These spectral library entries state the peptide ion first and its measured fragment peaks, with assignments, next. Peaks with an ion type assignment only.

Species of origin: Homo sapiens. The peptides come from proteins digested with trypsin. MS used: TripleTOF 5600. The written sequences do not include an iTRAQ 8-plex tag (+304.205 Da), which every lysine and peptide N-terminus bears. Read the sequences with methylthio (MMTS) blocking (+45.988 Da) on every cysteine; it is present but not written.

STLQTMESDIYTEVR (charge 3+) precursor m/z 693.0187
• 175.119(421) "y1"
• 261.089(211) "internal ME"
• 274.190(582) "y2"
• 305.215(526) "intact tag"
• 392.241(316) "b1"
• 403.232(263) "y3"
• 475.277(635) "b2-H2O"
• 493.296(563) "b2"
• 504.283(647) "y4"
• 588.366(266) "b3-H2O"
• 606.376(474) "b3"
• 667.345(1000) "y5"
• 734.434(728) "b4"
• 780.419(582) "y6"
• 817.485(316) "b5-H2O"
• 835.486(246) "b5"
• 895.456(158) "y7"
• 982.493(449) "y8"
• 1095.574(105) "b7"
• 1242.558(105) "y10"
Match confidence: very strong